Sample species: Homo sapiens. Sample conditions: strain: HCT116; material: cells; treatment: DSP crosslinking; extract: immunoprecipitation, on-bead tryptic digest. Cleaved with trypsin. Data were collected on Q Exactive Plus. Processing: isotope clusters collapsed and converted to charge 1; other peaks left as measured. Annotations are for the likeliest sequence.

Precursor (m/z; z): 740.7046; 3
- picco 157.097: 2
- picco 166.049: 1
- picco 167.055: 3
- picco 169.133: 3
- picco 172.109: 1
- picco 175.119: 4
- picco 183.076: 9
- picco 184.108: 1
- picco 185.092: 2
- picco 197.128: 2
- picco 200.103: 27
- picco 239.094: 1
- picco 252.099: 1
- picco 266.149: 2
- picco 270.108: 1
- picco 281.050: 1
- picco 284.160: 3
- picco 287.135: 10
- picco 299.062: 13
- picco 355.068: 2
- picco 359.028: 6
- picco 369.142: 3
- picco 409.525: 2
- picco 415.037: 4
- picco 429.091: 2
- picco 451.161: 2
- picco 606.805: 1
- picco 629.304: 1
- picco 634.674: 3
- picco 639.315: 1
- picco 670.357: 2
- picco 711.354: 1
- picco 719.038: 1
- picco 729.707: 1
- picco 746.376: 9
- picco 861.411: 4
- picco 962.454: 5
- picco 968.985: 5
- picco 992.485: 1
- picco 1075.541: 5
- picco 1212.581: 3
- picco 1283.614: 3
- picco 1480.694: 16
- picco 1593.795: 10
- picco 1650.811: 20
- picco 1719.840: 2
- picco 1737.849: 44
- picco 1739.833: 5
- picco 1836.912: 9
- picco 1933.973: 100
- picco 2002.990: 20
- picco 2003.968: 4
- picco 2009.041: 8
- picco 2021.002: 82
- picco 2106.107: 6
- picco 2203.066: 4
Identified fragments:
y1+ +R: 175.119
y7+: 746.376
y8+ +D: 861.411
y9+ +T: 962.454
y10+ +L: 1075.541
y11+ +H: 1212.581
y11++: 606.805
y12+ +A: 1283.614
y15+ +PNV: 1593.795
y16+ +G: 1650.811
y17+ +S: 1737.849
y18+ +V: 1836.912
y19+ +P: 1933.973
y20+ +S: 2021.002
b2+ +AQ: 200.103
b3+ +S: 287.135
y17-H2O+: 1719.840
y20-H2O+: 2002.990
y20-NH3+: 2003.968
b2-NH3+: 183.076
b3-NH3+: 270.108
a2+: 172.109
int(SP-CO): 157.097
int(PV-CO): 169.133
int(SP): 185.092
int(PV): 197.128
int(SPV-H2O): 266.149
int(SPV): 284.160
Suggested sequence: AQSPVSGPNVAHLTDGATLNDR
Match probability: 99%
Alternatives: none close
PTMs: none; Formula: C92H150N30O34; Calculated mass: 2219.0931 Da; Precursor error: -0.5 ppm; Share of listed intensity explained: 80%; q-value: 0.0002; Species: Homo sapiens